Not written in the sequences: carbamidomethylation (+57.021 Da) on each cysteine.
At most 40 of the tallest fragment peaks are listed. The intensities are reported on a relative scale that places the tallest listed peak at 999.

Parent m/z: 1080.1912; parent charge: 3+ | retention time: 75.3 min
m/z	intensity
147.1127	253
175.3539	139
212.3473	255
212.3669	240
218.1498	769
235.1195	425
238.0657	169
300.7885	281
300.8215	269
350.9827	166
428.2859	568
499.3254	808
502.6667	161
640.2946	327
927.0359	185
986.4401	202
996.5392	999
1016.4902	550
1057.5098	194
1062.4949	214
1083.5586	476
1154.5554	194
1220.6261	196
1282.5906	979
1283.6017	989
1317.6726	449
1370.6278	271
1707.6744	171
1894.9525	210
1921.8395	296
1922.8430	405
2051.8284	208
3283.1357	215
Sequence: GENEETLGRPAQPPSAGETPHSPGVEDAPIAK [90%]
Modified residues: none
Calculated mass: 3237.5538 Da
Share of listed intensity explained: 62%
Backbone bonds with an ion: 11 of 31
Peak annotations:
147.1127,y1
218.1498,y2
235.1195,int(PH)
428.2859,y4
499.3254,y5
986.4401,b9
996.5392,y10
1083.5586,y11
1154.5554,b11
1220.6261,y12
1282.5906,b12
1283.6017,b12 isotope
1317.6726,y13
1370.6278,b27^2+

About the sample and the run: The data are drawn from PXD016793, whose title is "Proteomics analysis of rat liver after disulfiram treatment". The specimen is from Rattus norvegicus. Sample details: strain: Sprague-Dawley; material: liver; treatment: none (standard diet alone); dose: 0 mg/kg body weight; medium: standard diet; time: 12 weeks. Proteins were proteolysed with trypsin. Fragment spectra were generated by HCD and measured on Q Exactive.